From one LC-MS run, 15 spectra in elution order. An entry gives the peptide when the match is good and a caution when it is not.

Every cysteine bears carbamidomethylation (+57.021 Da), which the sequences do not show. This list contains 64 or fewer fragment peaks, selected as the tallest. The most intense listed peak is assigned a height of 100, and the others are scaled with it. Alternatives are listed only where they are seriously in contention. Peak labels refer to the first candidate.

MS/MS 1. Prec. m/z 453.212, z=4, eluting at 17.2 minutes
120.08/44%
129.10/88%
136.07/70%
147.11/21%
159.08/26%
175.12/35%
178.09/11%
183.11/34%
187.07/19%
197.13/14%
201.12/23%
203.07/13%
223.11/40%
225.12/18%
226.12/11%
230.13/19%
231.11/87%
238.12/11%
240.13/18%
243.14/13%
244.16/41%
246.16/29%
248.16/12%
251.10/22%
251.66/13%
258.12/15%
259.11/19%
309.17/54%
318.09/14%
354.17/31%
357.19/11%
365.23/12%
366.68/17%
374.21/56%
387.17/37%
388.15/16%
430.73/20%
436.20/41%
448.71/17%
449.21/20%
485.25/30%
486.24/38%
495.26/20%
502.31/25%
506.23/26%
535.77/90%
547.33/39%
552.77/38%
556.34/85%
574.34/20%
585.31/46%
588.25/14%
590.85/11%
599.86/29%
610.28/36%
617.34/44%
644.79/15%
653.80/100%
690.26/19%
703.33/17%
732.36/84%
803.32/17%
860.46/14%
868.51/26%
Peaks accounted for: 653.80: y11++, 732.36: y6, 374.21: y3, 309.17: y5++, 617.34: y5, 120.08: F immonium, 436.20: y11+++, 552.77: y9++, 387.17: b3-H2O, 610.28: y10++, 175.12: y1, 246.16: y2, 502.31: y4, 430.73: y7++, 495.26: y8++, 259.11: b2-NH3, 803.32: b7-H2O, 366.68: y6++, 703.33: y12++, 448.71: p-H2O++++, 388.15: b3-NH3, 258.12: b2-H2O, 644.79: y11-H2O++, 588.25: b10-H2O++, 860.46: y7, 318.09: internal SDD, 203.07: internal SD, 251.66: y4++, 243.14: y4-NH3++, 357.19: y3-NH3
Proposed peptide: QFEVSDDEKN[Deamidated]DKQAR
Estimated confidence: very strong

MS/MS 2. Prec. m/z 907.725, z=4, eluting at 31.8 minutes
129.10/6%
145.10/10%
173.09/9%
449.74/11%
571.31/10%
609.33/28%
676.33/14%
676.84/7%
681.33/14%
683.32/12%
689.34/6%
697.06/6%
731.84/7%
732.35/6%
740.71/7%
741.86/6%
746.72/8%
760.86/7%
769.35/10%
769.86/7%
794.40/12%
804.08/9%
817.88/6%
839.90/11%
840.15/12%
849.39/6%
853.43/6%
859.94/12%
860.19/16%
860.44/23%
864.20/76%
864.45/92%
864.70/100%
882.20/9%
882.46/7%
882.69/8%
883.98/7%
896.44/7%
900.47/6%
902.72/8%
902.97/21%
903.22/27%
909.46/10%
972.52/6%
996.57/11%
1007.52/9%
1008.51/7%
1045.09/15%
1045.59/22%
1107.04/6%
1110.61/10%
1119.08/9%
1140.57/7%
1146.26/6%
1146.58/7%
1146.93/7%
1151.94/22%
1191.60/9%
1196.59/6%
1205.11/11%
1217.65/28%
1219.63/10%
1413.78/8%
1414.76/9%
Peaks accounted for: 864.70: y30++++ 2nd isotope, 864.45: y30++++ isotope, 864.20: y30++++, 609.33: y10++, 1217.65: y10, 903.22: p-NH3++++ isotope, 1151.94: y30+++, 1045.59: y18++ isotope, 902.97: p-NH3++++, 1045.09: y18++, 681.33: y5, 794.40: y6, 996.57: y17++, 1205.11: b22++, 769.35: b14++, 145.10: a2, 173.09: b2, 1007.52: y8, 902.72: p-H2O++++, 1413.78: y12, 883.98: y15++, 1146.58: b21-H2O++, 1107.04: b20++, 129.10: y1-H2O, 1196.59: b22-NH3++, 817.88: b15++, 697.06: y18+++
Proposed peptide: TAPNSNKTHTEQNNPPKPQKPVPLNVLQDQYK picked at isotope +2
Estimated confidence: strong

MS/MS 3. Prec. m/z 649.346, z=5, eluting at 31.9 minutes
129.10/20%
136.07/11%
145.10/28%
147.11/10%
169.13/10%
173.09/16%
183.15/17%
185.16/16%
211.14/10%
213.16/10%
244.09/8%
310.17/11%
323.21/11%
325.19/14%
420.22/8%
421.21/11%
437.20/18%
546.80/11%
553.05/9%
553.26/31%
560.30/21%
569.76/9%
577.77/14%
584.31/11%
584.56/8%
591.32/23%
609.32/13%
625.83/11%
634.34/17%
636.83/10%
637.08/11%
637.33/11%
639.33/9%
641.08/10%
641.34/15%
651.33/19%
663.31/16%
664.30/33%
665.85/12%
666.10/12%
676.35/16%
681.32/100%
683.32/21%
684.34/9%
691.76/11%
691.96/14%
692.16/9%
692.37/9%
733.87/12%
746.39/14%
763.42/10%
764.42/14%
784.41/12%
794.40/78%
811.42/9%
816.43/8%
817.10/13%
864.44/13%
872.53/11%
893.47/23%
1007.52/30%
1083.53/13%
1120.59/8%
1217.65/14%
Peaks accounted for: 681.32: y5, 794.40: y6, 664.30: y5-NH3, 553.26: y4, 1007.52: y8, 893.47: y7, 129.10: y1-H2O, 651.33: b6-H2O, 183.15: internal PL-CO, 185.16: internal VL-CO, 663.31: y5-H2O, 577.77: b10++, 1217.65: y10, 325.19: internal PLN, 609.32: y10++, 817.10: b22+++, 136.07: Y immonium, 310.17: y2, 323.21: internal PPK, 421.21: y3-NH3, 213.16: internal VL, 211.14: internal PL, 147.11: y1, 1120.59: y9, 420.22: y3-H2O, 244.09: internal QD
Proposed peptide: SNKTHTEQNNPPKPQKPVPLNVLQDQYK
Estimated confidence: strong

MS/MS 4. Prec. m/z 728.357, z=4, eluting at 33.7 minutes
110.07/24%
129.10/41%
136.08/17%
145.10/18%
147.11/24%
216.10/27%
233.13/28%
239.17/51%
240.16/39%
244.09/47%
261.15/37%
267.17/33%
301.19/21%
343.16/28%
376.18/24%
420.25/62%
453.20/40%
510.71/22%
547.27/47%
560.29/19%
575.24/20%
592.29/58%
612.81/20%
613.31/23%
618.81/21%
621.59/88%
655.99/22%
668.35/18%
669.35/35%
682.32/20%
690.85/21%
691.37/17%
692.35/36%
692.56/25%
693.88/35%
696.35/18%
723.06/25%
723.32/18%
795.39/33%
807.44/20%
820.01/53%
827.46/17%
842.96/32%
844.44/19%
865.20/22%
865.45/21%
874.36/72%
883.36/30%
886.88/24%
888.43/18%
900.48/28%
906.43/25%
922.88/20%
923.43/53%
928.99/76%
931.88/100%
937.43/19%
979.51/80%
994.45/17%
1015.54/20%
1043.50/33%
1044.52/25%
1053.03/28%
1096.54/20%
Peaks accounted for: 979.51: y18++, 928.99: y17++, 244.09: b2, 129.10: y1-H2O, 693.88: y12++, 842.96: y15++, 900.48: y16++, 343.16: b3, 1053.03: y19++, 216.10: a2, 1044.52: y19-NH3++, 147.11: y1, 807.44: y14++, 1096.54: y20++
Proposed peptide: NEVSTSTSM[Oxidation]TGDANLLEEGETSRPLKK
Estimated confidence: strong

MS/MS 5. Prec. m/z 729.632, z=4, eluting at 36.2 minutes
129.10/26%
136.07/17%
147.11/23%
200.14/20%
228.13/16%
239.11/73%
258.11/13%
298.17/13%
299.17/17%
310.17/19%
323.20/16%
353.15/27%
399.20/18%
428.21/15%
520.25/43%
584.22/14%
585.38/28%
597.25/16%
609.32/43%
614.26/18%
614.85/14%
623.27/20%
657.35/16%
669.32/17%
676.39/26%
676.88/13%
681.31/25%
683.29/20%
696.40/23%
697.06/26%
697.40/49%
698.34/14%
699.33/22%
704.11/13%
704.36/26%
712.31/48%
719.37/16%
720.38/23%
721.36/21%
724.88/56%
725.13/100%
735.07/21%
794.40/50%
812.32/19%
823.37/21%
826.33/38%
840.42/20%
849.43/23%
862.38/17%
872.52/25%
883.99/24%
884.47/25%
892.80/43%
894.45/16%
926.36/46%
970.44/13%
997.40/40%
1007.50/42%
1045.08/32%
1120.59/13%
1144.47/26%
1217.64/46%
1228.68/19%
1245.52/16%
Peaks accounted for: 725.13: p-NH3++++, 239.11: b2, 724.88: p-H2O++++, 794.40: y6, 697.40: y18+++ isotope, 1217.64: y10, 892.80: y23+++, 609.32: y10++, 1007.50: y8, 826.33: b7, 1045.08: y18++, 697.06: y18+++, 129.10: y1-H2O, 704.36: y24++++ isotope, 681.31: y5, 883.99: y15++, 849.43: b15++, 147.11: y1, 200.14: internal LN-CO, 840.42: b15-H2O++, 310.17: y2, 136.07: Y immonium, 597.25: b5, 323.20: internal PPK, 228.13: internal LN, 1120.59: y9, 258.11: internal EQ, 704.11: y24++++
Proposed peptide: THTEQNN[Deamidated]PPKPQKPVPLNVLQDQYK picked at isotope +1
Estimated confidence: weak
Not ruled out: THTEQN[Deamidated]NPPKPQKPVPLNVLQDQYK picked at isotope +1 (very weak)

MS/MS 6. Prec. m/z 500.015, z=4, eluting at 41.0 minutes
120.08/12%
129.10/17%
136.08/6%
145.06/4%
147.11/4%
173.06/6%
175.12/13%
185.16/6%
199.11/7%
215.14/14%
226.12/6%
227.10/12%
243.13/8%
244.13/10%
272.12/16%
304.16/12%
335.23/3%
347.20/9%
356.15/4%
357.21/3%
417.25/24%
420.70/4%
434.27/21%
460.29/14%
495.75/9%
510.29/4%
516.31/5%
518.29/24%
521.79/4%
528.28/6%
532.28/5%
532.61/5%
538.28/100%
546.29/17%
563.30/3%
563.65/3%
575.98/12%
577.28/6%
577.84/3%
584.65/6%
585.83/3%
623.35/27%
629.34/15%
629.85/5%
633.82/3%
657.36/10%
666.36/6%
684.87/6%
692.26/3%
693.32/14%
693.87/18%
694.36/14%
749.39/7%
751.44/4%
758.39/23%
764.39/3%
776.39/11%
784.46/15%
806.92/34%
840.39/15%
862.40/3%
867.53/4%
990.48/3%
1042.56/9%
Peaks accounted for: 538.28: y14+++, 806.92: y14++, 623.35: y5, 758.39: y13++, 693.87: y12++, 272.12: b3, 215.14: internal IT, 460.29: y4, 175.12: y1, 227.10: internal PE, 575.98: y15+++, 120.08: F immonium, 244.13: a3, 1042.56: y9, 347.20: y3, 749.39: y13-H2O++, 199.11: internal PE-CO, 173.06: b2, 684.87: y12-H2O++, 136.08: Y immonium, 145.06: a2, 751.44: y6, 521.79: y9++, 356.15: internal PEE, 585.83: y10++
Proposed peptide: N[Deamidated]GVIPEESKGSFKYITAR
Estimated confidence: very strong

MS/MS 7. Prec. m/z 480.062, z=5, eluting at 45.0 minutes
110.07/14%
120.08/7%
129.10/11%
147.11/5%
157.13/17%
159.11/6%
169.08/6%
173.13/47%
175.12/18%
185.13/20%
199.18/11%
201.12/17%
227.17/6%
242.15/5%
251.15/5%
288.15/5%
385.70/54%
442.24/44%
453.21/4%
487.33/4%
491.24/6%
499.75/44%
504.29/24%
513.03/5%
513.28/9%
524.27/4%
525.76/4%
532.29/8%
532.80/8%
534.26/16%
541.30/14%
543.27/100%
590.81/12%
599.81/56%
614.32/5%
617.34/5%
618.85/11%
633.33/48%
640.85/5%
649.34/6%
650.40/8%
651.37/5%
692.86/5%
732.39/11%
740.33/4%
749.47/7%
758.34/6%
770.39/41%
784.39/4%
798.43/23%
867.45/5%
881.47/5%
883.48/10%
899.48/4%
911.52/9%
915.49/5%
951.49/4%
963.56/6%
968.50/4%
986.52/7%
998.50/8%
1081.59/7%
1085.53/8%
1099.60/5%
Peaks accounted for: 543.27: y9++, 599.81: y10++, 385.70: y6++, 633.33: y5, 173.13: internal LS-CO, 442.24: y7++, 499.75: y8++, 770.39: y6, 504.29: y4, 798.43: b7, 185.13: b2, 175.12: y1, 157.13: a2, 201.12: internal LS, 534.26: y9-H2O++, 541.30: b5, 110.07: H immonium, 590.81: y10-H2O++, 883.48: y7, 911.52: b8, 998.50: y8, 1085.53: y9, 1081.59: b10-H2O, 491.24: y8-NH3++, 649.34: y11++, 692.86: y12++, 1099.60: b10, 251.15: internal LH, 242.15: internal LQ, 288.15: internal TSV, 453.21: internal SN[Deamidated]LH, 524.27: b5-NH3
Proposed peptide: IALQDKEITSVLSN[Deamidated]LHESNKR
Estimated confidence: very strong

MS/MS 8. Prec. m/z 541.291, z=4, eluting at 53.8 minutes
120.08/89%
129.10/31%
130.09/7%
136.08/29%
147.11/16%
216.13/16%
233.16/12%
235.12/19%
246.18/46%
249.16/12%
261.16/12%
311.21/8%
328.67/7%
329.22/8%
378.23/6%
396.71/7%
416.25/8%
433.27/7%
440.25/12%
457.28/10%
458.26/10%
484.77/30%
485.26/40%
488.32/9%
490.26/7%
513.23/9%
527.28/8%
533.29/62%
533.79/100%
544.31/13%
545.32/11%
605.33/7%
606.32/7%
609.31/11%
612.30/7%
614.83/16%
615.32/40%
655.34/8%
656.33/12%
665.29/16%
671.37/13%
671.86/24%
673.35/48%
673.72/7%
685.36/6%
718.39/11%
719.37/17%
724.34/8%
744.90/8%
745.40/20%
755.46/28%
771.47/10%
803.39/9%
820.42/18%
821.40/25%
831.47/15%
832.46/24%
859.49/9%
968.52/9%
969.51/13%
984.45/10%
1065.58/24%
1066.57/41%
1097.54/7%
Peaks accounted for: 533.79: y9++, 120.08: F immonium, 673.35: b6, 246.18: y2, 1066.57: y9, 615.32: y10++, 485.26: y8++, 129.10: y1-H2O, 136.08: Y immonium, 671.86: y11++, 832.46: y7, 745.40: y12++, 235.12: internal PH, 820.42: b7, 719.37: y6, 216.13: b2, 147.11: y1, 544.31: b5, 969.51: y8, 261.16: internal FL, 656.33: b6-NH3, 440.25: y4-H2O, 233.16: internal FL-CO, 609.31: internal PHLNF, 457.28: internal KLSQ, 458.26: y4, 803.39: b7-NH3, 416.25: b4, 655.34: b6-H2O, 527.28: b5-NH3, 311.21: b3-H2O, 329.22: b3, 130.09: y1-NH3, 328.67: b6-NH3++, 605.33: y5
Proposed peptide: SKLSQEFLYPHLNFPN[Deamidated]VK
Estimated confidence: strong

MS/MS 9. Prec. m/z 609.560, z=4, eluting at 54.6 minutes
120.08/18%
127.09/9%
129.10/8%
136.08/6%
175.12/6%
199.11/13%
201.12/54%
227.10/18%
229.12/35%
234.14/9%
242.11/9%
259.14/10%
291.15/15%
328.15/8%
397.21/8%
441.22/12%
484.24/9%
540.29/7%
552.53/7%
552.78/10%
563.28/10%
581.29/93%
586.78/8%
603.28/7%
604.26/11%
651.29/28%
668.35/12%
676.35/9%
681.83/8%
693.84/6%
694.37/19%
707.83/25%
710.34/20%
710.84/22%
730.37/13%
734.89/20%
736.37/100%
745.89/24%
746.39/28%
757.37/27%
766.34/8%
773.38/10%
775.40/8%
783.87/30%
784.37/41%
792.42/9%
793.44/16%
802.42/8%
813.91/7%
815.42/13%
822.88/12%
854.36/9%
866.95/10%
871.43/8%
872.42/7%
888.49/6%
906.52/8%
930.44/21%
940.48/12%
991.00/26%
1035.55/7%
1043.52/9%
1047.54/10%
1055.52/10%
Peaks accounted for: 736.37: y19+++, 581.29: y5, 201.12: a2, 229.12: b2, 746.39: y13++ isotope, 991.00: y17++, 745.89: y13++, 694.37: y6, 227.10: internal EP, 120.08: F immonium, 793.44: y7, 291.15: y5++, 199.11: y3++, 940.48: y16++, 604.26: internal PETFE, 552.78: y19++++ isotope, 866.95: y15++, 1055.52: y18++, 563.28: y5-H2O, 484.24: y4, 234.14: y2, 802.42: y14++, 906.52: y8, 328.15: internal PET, 129.10: y1-H2O, 871.43: b15++, 397.21: y3, 552.53: y19++++, 136.08: Y immonium
Proposed peptide: VEPETFEIPQAHEIVIPSYSK plus a sodium ion in place of a proton (+21.982 Da), site not determined
Estimated confidence: strong

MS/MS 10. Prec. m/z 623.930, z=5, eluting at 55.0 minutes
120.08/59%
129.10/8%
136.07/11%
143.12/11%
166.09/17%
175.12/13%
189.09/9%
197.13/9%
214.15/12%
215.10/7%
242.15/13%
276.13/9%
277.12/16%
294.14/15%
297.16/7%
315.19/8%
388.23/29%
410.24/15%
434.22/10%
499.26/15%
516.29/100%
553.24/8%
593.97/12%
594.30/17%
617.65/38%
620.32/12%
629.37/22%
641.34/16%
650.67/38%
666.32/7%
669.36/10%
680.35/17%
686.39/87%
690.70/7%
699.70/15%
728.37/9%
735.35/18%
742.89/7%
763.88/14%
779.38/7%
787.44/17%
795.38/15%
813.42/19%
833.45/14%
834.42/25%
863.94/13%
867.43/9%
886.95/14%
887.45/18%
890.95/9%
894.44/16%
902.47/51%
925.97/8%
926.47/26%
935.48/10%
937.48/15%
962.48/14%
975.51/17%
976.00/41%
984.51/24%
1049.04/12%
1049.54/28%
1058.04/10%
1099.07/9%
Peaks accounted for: 516.29: y4, 686.39: y6, 120.08: F immonium, 902.47: y8, 976.00: b17-NH3++, 388.23: y3, 1049.54: b18-NH3++, 926.47: b16-NH3++, 984.51: b17++, 629.37: y5, 787.44: y7, 499.26: y4-NH3, 175.12: y1, 242.15: b2, 214.15: a2, 1049.04: b18-H2O++, 1058.04: b18++, 669.36: y6-NH3, 1099.07: b19-NH3++, 890.95: b15-NH3++, 925.97: b16-H2O++, 315.19: y5++, 215.10: internal VN[Deamidated]
Proposed peptide: QLTPNEIKELEHLHDAVFVN[Deamidated]TGLQNVR
Estimated confidence: strong

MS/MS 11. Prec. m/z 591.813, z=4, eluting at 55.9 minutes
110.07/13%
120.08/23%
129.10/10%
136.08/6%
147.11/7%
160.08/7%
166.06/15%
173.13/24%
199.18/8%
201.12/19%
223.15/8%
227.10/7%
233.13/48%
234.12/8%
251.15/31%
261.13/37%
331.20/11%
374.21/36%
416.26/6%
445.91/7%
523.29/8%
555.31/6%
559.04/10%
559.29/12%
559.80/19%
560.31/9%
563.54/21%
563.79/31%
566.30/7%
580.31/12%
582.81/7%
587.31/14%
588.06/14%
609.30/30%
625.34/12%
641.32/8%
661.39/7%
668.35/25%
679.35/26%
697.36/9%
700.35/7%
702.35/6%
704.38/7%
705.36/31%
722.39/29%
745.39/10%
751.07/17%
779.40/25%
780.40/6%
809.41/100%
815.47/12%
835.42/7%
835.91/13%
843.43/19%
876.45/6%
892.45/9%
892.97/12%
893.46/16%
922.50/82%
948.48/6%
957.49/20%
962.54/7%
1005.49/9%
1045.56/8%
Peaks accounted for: none
Proposed peptide: unknown

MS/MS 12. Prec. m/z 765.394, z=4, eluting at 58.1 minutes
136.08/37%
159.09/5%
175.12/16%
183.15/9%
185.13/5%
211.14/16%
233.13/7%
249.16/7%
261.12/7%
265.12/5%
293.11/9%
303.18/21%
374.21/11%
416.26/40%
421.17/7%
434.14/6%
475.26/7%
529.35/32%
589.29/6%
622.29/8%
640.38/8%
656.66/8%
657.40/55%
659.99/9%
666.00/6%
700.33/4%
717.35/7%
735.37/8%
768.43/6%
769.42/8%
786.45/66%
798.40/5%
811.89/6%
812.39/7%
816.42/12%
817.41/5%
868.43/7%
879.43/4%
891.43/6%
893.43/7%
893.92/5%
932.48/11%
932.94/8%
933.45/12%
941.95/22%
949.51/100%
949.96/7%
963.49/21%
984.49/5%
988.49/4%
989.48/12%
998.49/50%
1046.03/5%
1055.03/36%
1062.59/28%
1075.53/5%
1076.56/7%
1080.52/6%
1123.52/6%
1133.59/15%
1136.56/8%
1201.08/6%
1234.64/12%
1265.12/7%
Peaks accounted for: 949.51: y7, 786.45: y6, 657.40: y5, 998.49: b17++, 416.26: y3, 136.08: Y immonium, 1055.03: b18++, 529.35: y4, 1062.59: y8, 941.95: b16++, 303.18: y2, 175.12: y1, 211.14: b2, 989.48: b17-H2O++, 932.48: y7-NH3, 374.21: b3, 293.11: internal YE, 183.15: a2, 735.37: b6, 932.94: b16-H2O++, 1136.56: b19++, 640.38: y5-NH3, 769.42: y6-NH3, 717.35: b6-H2O, 475.26: y7++, 233.13: internal PY-CO, 421.17: internal YEQ, 261.12: internal PY, 1265.12: b21++, 768.43: y6-H2O, 1201.08: b20++, 666.00: b17+++, 1123.52: b9, 891.43: b15++, 265.12: internal TY, 159.09: W immonium, 1046.03: b18-H2O++
Proposed peptide: LPYPTYWSDKKADTDTLLYEQIIQR picked at isotope +1
Estimated confidence: very strong

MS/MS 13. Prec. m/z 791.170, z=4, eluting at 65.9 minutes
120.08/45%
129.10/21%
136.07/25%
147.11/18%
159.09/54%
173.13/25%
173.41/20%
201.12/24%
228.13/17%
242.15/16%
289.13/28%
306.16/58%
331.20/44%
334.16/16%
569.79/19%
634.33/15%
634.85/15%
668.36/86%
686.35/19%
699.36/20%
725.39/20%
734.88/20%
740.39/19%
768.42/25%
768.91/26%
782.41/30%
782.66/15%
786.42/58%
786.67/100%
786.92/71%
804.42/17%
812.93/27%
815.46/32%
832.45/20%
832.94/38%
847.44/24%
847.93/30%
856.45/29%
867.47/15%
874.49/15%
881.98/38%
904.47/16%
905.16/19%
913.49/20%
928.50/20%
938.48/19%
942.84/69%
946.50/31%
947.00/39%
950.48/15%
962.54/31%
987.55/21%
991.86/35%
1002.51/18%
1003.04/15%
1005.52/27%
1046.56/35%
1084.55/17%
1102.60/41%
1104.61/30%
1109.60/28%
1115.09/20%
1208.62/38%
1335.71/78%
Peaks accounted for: 786.67: p-NH3++++ isotope, 668.36: y11++, 1335.71: y11, 786.92: p-NH3++++ 2nd isotope, 942.84: y24+++, 786.42: p-NH3++++, 306.16: a2, 159.09: W immonium, 120.08: F immonium, 331.20: y3, 947.00: y16++ isotope, 881.98: y15++, 832.94: y14++ isotope, 991.86: y25+++, 1046.56: y18++, 815.46: y7, 962.54: y8, 946.50: y16++, 782.41: b19+++, 847.93: b14-NH3++, 856.45: b14++, 1109.60: y9, 812.93: b13++, 173.13: internal SI-CO, 768.42: y13++, 847.44: b14-H2O++, 201.12: internal SI, 129.10: y1-H2O, 699.36: b11++, 832.45: y14++, 1115.09: y19++, 913.49: b7-H2O, 740.39: b12-NH3++, 569.79: b9-NH3++, 147.11: y1, 228.13: internal NL, 804.42: b13-NH3++, 334.16: b2, 904.47: b15-NH3++, 634.85: b10++, 1003.04: y17++
Proposed peptide: WFNLEKIHSIEVQSLPEFFTNRIPSK picked at isotope +2
Estimated confidence: very strong

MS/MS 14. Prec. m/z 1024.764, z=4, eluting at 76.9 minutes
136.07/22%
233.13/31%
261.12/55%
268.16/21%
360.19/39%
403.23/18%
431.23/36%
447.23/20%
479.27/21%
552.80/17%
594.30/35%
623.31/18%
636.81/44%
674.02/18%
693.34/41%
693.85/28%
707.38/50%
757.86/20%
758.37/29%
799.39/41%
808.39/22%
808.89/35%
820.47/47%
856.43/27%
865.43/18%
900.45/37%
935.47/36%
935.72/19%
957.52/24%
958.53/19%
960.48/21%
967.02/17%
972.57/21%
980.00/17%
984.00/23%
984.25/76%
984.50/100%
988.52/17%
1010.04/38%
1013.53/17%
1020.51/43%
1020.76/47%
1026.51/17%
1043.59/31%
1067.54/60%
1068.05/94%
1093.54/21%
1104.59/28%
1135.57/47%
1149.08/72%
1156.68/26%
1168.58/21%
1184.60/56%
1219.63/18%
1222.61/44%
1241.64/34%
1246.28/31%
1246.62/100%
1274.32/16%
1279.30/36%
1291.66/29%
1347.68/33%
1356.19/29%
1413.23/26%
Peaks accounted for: 984.50: y34++++ 2nd isotope, 1246.62: b32+++ isotope, 1068.05: y18++ isotope, 984.25: y34++++ isotope, 1149.08: y19++, 1067.54: y18++, 1184.60: y20++, 261.12: b2, 707.38: y6, 1020.76: p-NH3++++ isotope, 820.47: y7, 1222.61: y31+++, 636.81: b11++, 1020.51: p-NH3++++, 693.34: b6, 799.39: b14-H2O++, 360.19: b3, 1010.04: y17++, 900.45: b16++, 431.23: b4, 1279.30: y33+++, 808.89: b14++ isotope, 594.30: y5, 1347.68: y11, 1246.28: b32+++, 233.13: a2, 1291.66: y22++, 1356.19: y23++, 758.37: b13++ isotope, 1104.59: y9, 856.43: b15-NH3++, 957.52: y8, 984.00: y34++++, 136.07: Y immonium, 808.39: b14++, 268.16: internal PVA, 479.27: y8++, 447.23: y4, 757.86: b13++, 403.23: a4, 1219.63: y10, 552.80: y9++
Proposed peptide: YPVAFDNINTHIETLAYN[Deamidated]SLKETLQDFHLIFSNAR
Estimated confidence: strong

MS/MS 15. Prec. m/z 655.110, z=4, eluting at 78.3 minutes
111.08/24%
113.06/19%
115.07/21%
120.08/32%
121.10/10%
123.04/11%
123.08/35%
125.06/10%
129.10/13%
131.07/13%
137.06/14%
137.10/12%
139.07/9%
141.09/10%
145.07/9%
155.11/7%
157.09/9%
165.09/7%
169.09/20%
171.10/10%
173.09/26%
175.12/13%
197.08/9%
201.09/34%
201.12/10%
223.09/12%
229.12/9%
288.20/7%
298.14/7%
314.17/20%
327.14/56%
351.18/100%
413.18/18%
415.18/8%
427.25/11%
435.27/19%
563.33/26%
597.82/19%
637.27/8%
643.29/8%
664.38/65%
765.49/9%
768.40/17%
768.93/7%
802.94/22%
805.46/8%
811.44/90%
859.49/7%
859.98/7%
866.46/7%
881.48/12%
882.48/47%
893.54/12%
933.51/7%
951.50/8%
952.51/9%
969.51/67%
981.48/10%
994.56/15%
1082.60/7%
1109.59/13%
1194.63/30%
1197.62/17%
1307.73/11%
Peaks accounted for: 811.44: y6, 969.51: y8, 664.38: y5, 882.48: y7, 201.09: b2, 120.08: F immonium, 1194.63: b11, 173.09: a2, 563.33: y4, 314.17: b3, 597.82: b11++, 435.27: y3, 1197.62: y10, 768.40: y13-NH3++, 175.12: y1, 893.54: b8, 427.25: b4, 1307.73: b12, 201.12: internal IS, 229.12: internal ID, 765.49: b7, 951.50: y8-H2O, 415.18: internal N[Deamidated]GEI, 1082.60: y9, 288.20: y2
Proposed peptide: AELIKPIQN[Deamidated]GEIIDISAFTQFLR
Estimated confidence: strong

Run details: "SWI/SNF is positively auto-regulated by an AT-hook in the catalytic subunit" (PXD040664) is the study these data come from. In terms of species, the sample is from Saccharomyces cerevisiae. Sample details: material: purified SWI/SNF complex bound to nucleosomes; treatment: BS3 crosslinking; dose: 115 uM BS3; time: 2 h crosslinking. The digestion used trypsin. Instrument = LTQ Orbitrap Elite; fragmentation = HCD.